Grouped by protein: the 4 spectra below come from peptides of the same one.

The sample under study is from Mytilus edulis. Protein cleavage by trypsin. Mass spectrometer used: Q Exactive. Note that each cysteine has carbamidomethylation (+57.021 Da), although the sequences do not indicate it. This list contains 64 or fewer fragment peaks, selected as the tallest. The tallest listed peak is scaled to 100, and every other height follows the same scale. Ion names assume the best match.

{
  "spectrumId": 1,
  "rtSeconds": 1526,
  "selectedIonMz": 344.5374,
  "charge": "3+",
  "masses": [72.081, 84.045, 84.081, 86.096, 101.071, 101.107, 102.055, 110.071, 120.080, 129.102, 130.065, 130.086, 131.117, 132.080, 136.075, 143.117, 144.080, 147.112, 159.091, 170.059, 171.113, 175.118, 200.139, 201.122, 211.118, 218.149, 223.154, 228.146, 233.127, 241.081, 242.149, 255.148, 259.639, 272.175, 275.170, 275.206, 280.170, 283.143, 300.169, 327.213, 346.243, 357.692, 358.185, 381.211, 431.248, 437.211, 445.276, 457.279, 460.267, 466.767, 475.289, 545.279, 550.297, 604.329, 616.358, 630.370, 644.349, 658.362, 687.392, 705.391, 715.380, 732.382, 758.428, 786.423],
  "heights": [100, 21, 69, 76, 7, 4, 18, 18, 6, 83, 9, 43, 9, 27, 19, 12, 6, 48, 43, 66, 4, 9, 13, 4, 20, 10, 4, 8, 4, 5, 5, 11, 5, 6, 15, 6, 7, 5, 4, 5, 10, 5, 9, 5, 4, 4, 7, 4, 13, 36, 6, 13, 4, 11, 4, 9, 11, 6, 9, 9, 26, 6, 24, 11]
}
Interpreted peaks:
147.112  y1 +K
218.149  y2 +A
275.170  y3 +G
445.276  y5 +GL
705.391  y7 +PY
431.248  y8^2 +R
466.767  y9^2 +A
171.113  b2 +VA
327.213  b3 +R
644.349  b6 +PYG
129.102  y1-18
130.086  y1-17
200.139  y2-18
201.122  y2-17
143.117  a2
616.358  a6
242.149  internal LGA
72.081  imm(V)
84.081  imm(K-17)
86.096  imm(L/I)
101.107  imm(K)
136.075  imm(Y)
Candidate peptides:
1. VARPYGLGAK, very high
Probably mixed in: WLQEEAKK, charge 3, m/z 344.52; its peaks: y2 275.206, b2 300.169, y3 346.243, y4 475.289, y5 604.329, y6 732.382

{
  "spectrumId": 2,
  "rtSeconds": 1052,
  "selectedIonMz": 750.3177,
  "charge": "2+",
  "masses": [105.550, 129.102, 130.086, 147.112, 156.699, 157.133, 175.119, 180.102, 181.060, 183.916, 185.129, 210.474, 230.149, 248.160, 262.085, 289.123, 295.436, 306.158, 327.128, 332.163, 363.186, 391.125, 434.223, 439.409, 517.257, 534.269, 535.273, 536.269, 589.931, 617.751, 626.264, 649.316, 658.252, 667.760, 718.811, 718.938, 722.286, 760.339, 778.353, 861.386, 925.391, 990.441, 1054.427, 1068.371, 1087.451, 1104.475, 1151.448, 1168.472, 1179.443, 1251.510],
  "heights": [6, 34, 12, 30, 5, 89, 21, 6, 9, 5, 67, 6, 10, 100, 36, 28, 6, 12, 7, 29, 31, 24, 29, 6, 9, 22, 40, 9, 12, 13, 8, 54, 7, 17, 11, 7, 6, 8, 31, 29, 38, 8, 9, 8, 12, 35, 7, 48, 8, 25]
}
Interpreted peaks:
147.112  y1 +K
248.160  y2 +T
363.186  y3 +D
434.223  y4 +A
535.273  y5 +T
649.316  y6 +N
778.353  y7 +E
925.391  y8 +M[Oxidation]
1054.427  y9 +E
1168.472  y10 +N
658.252  y11^2 +M[Oxidation]
185.129  b2 +AI
332.163  b3 +M[Oxidation]
722.286  b6 +NEM[Oxidation]
129.102  y1-18
130.086  y1-17
230.149  y2-18
517.257  y5-18
760.339  y7-18
861.386  y8-64
990.441  y9-64
1104.475  y10-64
1151.448  y10-17
1251.510  y11-64
157.133  a2
262.085  internal M[Oxidation]N
391.125  internal M[Oxidation]NE
Candidate peptides:
1. AIM[Oxidation]NEM[Oxidation]ENTADTK, very high

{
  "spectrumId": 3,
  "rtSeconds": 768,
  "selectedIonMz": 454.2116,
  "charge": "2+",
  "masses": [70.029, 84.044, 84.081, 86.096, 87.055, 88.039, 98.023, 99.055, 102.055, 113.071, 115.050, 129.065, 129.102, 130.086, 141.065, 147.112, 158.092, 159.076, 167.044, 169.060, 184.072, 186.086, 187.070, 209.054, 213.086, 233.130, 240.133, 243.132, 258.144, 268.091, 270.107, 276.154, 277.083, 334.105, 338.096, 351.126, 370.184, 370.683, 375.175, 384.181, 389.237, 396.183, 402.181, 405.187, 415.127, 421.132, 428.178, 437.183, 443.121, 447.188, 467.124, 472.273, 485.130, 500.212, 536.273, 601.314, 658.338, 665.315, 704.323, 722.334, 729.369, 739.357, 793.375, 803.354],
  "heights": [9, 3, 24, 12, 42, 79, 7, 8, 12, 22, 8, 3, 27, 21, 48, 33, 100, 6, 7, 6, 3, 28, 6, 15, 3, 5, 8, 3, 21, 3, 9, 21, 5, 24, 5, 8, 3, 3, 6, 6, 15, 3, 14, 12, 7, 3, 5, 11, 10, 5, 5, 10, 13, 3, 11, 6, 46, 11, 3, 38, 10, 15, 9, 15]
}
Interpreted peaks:
147.112  y1 +K
276.154  y2 +E
389.237  y3 +I
536.273  y4 +M[Oxidation]
665.315  y5 +E
722.334  y6 +G
793.375  y7 +A
186.086  b2 +NA
129.102  y1-18
130.086  y1-17
258.144  y2-18
472.273  y4-64
601.314  y5-64
658.338  y6-64
704.323  y6-18
169.060  b2-17
87.055  a1
158.092  a2
334.105  internal GEM[Oxidation]
447.188  internal GEM[Oxidation]I
84.044  imm(E-18)
84.081  imm(K-17)
86.096  imm(L/I)
102.055  imm(E)
Candidate peptides:
1. NAGEM[Oxidation]IEK, very high

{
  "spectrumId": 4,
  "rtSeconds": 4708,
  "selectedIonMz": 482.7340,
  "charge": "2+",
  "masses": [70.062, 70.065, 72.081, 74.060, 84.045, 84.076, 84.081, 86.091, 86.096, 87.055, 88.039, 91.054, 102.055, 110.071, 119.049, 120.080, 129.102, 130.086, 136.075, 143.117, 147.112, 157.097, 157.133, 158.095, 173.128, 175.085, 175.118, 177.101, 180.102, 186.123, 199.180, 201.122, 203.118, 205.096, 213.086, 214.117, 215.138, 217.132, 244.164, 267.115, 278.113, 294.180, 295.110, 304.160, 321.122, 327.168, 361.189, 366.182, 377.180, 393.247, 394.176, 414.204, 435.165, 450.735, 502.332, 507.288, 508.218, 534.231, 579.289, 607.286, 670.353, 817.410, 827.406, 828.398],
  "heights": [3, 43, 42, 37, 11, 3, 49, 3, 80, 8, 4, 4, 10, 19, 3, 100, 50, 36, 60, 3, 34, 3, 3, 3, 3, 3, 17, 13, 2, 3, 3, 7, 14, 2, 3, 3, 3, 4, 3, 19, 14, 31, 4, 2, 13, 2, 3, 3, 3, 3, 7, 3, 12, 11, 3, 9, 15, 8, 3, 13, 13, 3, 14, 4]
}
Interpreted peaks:
147.112  y1 +K
294.180  y2 +F
393.247  y3 +V
507.288  y4 +N
670.353  y5 +Y
295.110  b2 +M[Oxidation]F
129.102  y1-18
130.086  y1-17
327.168  y5-17^2
394.176  b3-64
508.218  b4-64
607.286  b5-64
267.115  a2
450.735  p-64^2
377.180  internal YNV
72.081  imm(V)
84.081  imm(K-17)
87.055  imm(N)
120.080  imm(F)
136.075  imm(Y)
Candidate peptides:
1. M[Oxidation]FYNVFK, very high

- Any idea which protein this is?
  F-ATPase gamma subunit (MEDL_4040, A0A8S3PYB2).

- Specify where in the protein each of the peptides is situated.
  VARPYGLGAK (58-67), AIMNEMENTADTK (93-105), MFYNVFK (161-167), NAGEMIEK (239-246).

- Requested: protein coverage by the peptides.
  38 of 273 residues covered (14%).